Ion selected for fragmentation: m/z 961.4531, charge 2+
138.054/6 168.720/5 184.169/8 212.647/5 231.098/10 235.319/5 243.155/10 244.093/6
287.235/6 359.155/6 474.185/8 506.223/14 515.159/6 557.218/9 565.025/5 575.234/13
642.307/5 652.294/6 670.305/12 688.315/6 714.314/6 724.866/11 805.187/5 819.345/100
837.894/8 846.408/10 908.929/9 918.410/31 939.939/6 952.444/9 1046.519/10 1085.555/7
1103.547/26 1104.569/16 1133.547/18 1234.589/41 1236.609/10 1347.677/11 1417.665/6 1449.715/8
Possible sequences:
1) TEQDTITSKVPTDREDS [99%]
Modified residues: none
Chemical formula: C77H128N22O35
Monoisotopic mass: 1920.8912 Da
Bonds covered: 11 of 16
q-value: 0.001
Neutral mass: 1920.892 Da
Fragment matches:
819.35 → y7
1234.59 → y11
918.41 → y8
1103.55 → b10
1133.55 → y10
506.22 → y4
575.23 → b5
670.31 → b6-H2O
1347.68 → y12
724.87 → y13^2+
846.41 → y15^2+
1046.52 → y9
231.10 → b2
952.44 → prec-H2O^2+
908.93 → b16^2+
557.22 → b5-H2O
474.19 → b4
837.89 → y15-NH3^2+
1085.56 → b10-H2O
688.32 → b6
359.16 → b3
244.09 → internal QD

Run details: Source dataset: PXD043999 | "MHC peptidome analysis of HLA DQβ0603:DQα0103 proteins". Organism of origin: Homo sapiens. HLA class II DQB1*06:03:DQA1*01:03 proteins were purified from two EBV-transformed B cell lines and their bound peptides were identified by LC-MS/MS. The question is which HLA class I derived peptides are presented, in a line strongly reactive to a patient serum versus a weakly reactive one. HLA-DQ peptides eluted from purified protein, C18 cartridge cleanup (0.1% TFA wash, 50% acetonitrile elution), nanoLC C18 60 min gradient, Q Exactive data-dependent CID MS/MS, label free. Recorded for this sample: material: EBV-transformed B cell line, HLA-DQ peptidome. The spectra come from peptides that were not subjected to protease digestion. Peptides were fragmented with HCD and the spectra were recorded on Q Exactive.